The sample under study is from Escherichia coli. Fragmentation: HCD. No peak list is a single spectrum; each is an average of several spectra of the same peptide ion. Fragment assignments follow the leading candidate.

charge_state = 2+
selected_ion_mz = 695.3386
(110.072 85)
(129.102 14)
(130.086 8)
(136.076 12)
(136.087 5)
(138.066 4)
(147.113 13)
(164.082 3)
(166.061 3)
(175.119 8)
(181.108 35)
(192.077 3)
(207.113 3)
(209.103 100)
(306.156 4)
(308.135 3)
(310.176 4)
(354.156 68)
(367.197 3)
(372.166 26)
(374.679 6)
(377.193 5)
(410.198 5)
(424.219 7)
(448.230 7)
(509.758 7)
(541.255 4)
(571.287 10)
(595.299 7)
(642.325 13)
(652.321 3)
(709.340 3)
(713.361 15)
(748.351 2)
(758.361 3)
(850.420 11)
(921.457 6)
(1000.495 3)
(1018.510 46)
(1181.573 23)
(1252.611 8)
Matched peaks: H immonium 110.072, y1-H2O 129.102, y1-NH3 130.086, Y immonium 136.076, y1 147.113, a2 181.108, b2 209.103, int. PAH 306.156, y2 310.176, b3-H2O 354.156, y3 367.197, b3 372.166, b7^2+ 374.679, int. PAHA 377.193, b8^2+ 410.198, y4 424.219, int. PAHAA 448.230, y10^2+ 509.758, y5 571.287, int. PAHAAF 595.299, y6 642.325, y7 713.361, b7 748.351, y8 850.420, y9 921.457, y10 1018.510, y11 1181.573, y12 1252.611
Interpretation: HAYPAHAAFGGYK [0.99]
Elemental formula: C66H88N18O16; Theoretical neutral mass: 1388.6626 Da; Intensity explained: 92%; Protein's organism: Escherichia coli